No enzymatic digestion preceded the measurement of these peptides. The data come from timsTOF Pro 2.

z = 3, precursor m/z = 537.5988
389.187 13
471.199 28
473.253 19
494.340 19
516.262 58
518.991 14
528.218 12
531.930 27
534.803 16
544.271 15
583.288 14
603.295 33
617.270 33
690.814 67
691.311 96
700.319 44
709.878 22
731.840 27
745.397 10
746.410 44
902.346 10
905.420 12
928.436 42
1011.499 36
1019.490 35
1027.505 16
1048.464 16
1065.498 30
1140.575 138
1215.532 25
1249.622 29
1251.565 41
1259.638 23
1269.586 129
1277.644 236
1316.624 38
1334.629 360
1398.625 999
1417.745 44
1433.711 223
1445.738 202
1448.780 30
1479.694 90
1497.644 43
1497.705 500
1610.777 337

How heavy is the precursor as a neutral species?
Computed: 1609.775 Da. Method: (m/z − 1.00728) × 3.

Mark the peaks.
y4 471.199, y8 1011.499, y10 +EE 1269.586, y11 +E 1398.625, y12 +V 1497.705, b9 1140.575, b10 +H 1277.644, b12 +PA 1445.738, y10-H2O 1251.565, y11-CH4SO 1334.629, y11-H2O++ 690.814, y11-NH3++ 691.311, y12-CH4SO 1433.711, y12-H2O 1479.694, b10-H2O 1259.638, a12 1417.745, p-CH4SO+++ 516.262, p-NH3+++ 531.930, p 1610.777

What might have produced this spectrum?
LVEEELRRDHPAM(+15.99)
Assignment confidence: 0.95

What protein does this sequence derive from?
Ras/Rap GTPase-activating protein SynGAP (Syngap1, Q9QUH6), residues 1268 to 1280.